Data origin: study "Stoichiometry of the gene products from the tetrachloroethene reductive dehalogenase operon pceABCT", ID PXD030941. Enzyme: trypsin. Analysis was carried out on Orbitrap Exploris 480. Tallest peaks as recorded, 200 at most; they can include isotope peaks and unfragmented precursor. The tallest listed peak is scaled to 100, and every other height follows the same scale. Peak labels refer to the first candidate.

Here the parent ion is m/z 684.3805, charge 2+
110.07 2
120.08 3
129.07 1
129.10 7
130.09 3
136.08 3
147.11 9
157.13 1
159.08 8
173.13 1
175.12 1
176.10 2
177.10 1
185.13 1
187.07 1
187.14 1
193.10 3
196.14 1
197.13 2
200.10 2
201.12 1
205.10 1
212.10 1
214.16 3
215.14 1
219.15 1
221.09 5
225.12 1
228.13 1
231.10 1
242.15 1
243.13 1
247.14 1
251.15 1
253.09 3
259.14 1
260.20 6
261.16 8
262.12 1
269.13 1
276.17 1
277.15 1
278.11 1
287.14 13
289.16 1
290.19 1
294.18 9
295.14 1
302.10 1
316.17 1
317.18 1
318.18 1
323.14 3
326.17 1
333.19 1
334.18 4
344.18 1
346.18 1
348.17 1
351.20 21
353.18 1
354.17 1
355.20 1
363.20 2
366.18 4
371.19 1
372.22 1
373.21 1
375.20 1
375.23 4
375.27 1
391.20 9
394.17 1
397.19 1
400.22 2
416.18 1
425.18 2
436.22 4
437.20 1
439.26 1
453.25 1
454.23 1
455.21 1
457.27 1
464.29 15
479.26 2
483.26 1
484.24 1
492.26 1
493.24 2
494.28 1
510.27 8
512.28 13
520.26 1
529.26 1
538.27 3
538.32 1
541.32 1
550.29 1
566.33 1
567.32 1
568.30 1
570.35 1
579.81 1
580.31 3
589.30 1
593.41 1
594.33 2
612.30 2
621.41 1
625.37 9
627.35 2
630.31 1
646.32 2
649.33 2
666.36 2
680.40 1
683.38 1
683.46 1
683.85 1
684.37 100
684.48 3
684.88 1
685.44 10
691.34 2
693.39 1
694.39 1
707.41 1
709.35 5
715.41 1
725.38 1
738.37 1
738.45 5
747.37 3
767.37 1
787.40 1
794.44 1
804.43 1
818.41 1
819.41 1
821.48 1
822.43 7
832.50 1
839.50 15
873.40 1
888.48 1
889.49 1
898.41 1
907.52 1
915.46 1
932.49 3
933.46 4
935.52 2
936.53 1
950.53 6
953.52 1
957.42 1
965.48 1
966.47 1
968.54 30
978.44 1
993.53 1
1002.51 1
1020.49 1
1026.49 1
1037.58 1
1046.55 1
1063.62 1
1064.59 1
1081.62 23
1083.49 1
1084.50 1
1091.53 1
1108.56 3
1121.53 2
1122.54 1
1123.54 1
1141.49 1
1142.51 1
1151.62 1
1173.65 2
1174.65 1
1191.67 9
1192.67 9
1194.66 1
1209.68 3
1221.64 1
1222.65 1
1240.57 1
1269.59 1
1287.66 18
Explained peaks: [(968.54, "y8"), (1081.62, "y9"), (839.50, "y7"), (287.14, "b3"), (512.28, "y4"), (147.11, "y1"), (1191.67, "y10-H2O"), (1192.67, "y10-H2O isotope"), (625.37, "y5"), (159.08, "b2"), (129.10, "y1-H2O"), (950.53, "y8-H2O"), (260.20, "y2"), (738.45, "y6"), (366.18, "IHD internal"), (375.23, "y3"), (1209.68, "y10"), (130.09, "y1-NH3"), (1108.56, "b10"), (253.09, "HD internal"), (214.16, "QI-CO internal"), (400.22, "b4"), (110.07, "imm. H"), (197.13, "TI-H2O internal"), (479.26, "IIHD internal"), (200.10, "AQ internal"), (612.30, "b6-H2O"), (494.28, "y4-H2O"), (725.38, "b7-H2O"), (1063.62, "y9-H2O"), (344.18, "IET internal"), (372.22, "a4"), (457.27, "IETI internal"), (630.31, "b6"), (326.17, "IET-H2O internal"), (242.15, "QI internal"), (225.12, "IE-H2O internal"), (243.13, "IE internal"), (215.14, "TI internal"), (529.26, "b5"), (1221.64, "b11"), (259.14, "a3"), (821.48, "y7-H2O"), (371.19, "QIE internal"), (269.13, "b3-H2O"), (251.15, "IH internal"), (353.18, "QIE-H2O internal"), (231.10, "ET internal"), (1064.59, "y9-NH3"), (187.14, "TI-CO internal"), (541.32, "y9(2+)"), (1091.53, "b10-NH3"), (993.53, "b9"), (1222.65, "b11 isotope")]
Sequences that fit: {"SAQIETIIHDIK": 0.99}
Molecular formula: C60H102N16O20
Bond coverage: 10 of 11
Precursor neutral mass: 1366.746 Da
Peptide ends: one end was not made by the enzyme
Stretches of unproven order: S1-A2